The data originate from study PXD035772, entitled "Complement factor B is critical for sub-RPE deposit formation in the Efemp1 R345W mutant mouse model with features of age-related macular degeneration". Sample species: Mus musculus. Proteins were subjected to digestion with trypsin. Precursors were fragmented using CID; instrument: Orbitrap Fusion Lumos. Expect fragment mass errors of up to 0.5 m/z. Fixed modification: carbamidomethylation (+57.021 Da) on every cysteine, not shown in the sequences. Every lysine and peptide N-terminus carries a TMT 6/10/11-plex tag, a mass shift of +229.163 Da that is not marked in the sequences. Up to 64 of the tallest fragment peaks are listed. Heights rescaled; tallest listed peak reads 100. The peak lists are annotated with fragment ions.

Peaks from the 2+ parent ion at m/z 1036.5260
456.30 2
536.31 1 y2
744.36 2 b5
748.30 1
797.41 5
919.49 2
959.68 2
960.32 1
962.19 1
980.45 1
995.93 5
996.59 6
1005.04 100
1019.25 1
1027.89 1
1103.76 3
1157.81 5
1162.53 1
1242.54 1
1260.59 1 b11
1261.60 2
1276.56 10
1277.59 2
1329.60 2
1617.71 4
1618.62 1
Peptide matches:
1. ETNGLSGSSVVM(ox)ECK: 60%
Measured neutral mass: 2071.037 Da